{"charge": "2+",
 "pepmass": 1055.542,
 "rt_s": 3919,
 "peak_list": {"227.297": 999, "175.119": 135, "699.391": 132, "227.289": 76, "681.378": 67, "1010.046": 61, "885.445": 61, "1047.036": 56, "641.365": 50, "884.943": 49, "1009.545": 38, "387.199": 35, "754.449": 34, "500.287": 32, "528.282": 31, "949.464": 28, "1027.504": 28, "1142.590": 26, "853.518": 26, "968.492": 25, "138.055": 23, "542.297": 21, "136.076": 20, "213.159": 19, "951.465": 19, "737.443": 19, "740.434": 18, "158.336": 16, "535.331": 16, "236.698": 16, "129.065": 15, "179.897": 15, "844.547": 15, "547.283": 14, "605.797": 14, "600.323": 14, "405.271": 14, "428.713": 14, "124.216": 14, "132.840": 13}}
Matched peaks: y1 = 175.12 | y6 = 699.39 | y6-H2O = 681.38 | y15^2 13C = 885.45 | precursor-NH3^2 = 1047.04 | b5 = 641.37 | y15^2 = 884.94 | y3 = 387.20 | b6 = 754.45 | a4 = 500.29 | b4 = 528.28 | y16^2 = 949.46 | b9 = 1142.59 | b7 = 853.52 | y9 = 968.49 | internal EWII = 542.30 | b2 = 213.16 | y9-NH3 = 951.47 | y5 = 600.32
Call: LVEWIIVQ[Deamidated]C[Carbamidomethyl]GPDVGRPDR - 99%
Modifications: deamidation on Q8 and carbamidomethylation on C9
Source protein: Transgelin (TAGLN, Q01995)
Taxon: Homo sapiens
Precursor neutral mass: 2109.069 Da
Residues the ladder does not order: L1-V2, Q8-C9, G10-D12, G14-R15, P16-D17

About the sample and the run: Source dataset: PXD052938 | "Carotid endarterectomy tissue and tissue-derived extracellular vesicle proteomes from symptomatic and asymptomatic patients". The biological material was derived from Homo sapiens. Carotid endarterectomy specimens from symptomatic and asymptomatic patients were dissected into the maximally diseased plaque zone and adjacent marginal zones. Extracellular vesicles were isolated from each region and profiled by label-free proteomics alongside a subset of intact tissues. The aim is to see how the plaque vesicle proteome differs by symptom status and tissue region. enzyme=trypsin. Acquisition: HCD on Orbitrap Exploris 480.